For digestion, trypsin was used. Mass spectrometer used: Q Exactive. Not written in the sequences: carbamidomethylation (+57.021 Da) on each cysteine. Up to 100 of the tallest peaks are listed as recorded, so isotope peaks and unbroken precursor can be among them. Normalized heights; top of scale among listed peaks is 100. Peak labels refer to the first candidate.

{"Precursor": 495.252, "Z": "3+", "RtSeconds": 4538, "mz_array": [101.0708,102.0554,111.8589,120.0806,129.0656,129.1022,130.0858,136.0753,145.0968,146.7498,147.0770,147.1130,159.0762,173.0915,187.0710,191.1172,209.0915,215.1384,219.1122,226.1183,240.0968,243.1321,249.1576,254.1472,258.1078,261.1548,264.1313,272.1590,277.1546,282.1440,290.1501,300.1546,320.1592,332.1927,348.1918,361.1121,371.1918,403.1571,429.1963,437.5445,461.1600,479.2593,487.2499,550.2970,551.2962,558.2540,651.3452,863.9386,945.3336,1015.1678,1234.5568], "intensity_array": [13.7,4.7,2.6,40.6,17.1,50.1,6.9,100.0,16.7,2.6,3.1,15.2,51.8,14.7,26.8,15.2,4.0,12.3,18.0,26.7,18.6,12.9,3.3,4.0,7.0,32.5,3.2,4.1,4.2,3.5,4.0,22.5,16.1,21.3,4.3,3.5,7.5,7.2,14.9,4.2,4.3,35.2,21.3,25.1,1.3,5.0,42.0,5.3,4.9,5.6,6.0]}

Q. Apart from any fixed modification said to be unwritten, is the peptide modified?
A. No, none.

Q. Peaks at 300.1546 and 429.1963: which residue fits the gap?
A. Observed 129.0417, residue mass 129.0426, matched to glutamate (E).

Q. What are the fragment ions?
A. 147.11 is y1 +K | 261.15 is y2 +N | 332.19 is y3 +A | 479.26 is y4 +F | 550.30 is y5 +A | 651.35 is y6 +T | 187.07 is b2 +DA | 300.15 is b3 +I | 429.20 is b4 +E | 129.10 is y1-H2O | 130.09 is y1-NH3 | 282.14 is b3-H2O | 159.08 is a2 | 272.16 is a3 | 145.10 is internal TA-CO | 173.09 is internal TA | 191.12 is internal AF-CO | 215.14 is internal LT | 219.11 is internal AF | 240.10 is internal EQ-H2O | 243.13 is internal IE | 249.16 is internal YL-CO | 258.11 is internal EQ | 277.15 is internal YL | 290.15 is internal AFA | 320.16 is internal TAF | 371.19 is internal IEQ | 101.07 is imm. Q | 102.06 is imm. E | 120.08 is imm. F | 136.08 is imm. Y | 551.30 is y5+i

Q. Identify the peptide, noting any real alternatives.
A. DAIEQYLTAFANK 99%

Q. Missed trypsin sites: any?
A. The peptide contains none.

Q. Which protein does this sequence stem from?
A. Lipoprotein (HMPREF9195_01508, A0AA87NQS1, Treponema medium), residues 99 to 111.